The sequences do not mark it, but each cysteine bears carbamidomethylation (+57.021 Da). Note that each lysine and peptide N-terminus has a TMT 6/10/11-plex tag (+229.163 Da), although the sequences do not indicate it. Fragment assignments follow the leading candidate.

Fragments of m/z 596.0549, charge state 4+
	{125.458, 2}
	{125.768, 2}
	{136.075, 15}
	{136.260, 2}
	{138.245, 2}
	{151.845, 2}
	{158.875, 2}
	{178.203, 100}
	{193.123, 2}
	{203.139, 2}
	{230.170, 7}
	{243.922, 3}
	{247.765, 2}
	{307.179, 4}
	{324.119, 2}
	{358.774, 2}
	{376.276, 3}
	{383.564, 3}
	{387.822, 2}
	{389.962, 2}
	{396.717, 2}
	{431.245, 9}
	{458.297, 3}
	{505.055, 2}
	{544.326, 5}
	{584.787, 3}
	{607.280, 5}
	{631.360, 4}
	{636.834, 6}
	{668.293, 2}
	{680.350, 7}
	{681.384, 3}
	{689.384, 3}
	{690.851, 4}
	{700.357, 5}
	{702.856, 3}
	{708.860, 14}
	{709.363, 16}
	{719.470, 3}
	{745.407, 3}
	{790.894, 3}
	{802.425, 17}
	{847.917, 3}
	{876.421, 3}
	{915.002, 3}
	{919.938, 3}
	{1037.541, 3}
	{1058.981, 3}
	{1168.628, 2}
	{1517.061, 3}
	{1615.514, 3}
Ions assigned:
| m/z | ion |
|---|---|
| 607.280 | y(7)+ |
| 636.834 | y(12)++ |
| 680.350 | y(13)++ +S |
| 708.860 | y(14)++ +G |
| 431.245 | b(3)+ +GGS |
| 544.326 | b(4)+ +I |
| 631.360 | b(5)+ +S |
| 745.407 | b(7)+ +GG |
| 802.425 | b(8)+ +G |
| 136.075 | immonium Y |
| 230.170 | cleaved tag |
| 709.363 | y(14)++ 13C |
Suggested sequence: GGSISGGGYGSGGGKHSSGGGSR (high, 90%)
Chemical formula: C91[13C]8H159N31[15N]2O35
Precursor error: +0.8 ppm
Explained intensity: 35%
Backbone bonds with an ion: 9 of 22
Source protein: Keratin, type II cytoskeletal 2 epidermal (KRT2, P35908)
Protein positions: 581-603
Measured neutral mass: 2380.190 Da
Residues the ladder does not order: G1-S3, G12-H16, S17-R23

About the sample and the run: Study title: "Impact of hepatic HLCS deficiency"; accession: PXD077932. The sample comes from Mus musculus. Conditions of this sample: run type: fraction series; material: liver; genotype: Hlcs floxed; time: 24 h fasted; tmt mix: eGFP-injected control and iCre-injected Hlcs liver knockout; fraction: 2. Digest: trypsin. MS2 spectra: HCD, acquired on Orbitrap Fusion Lumos.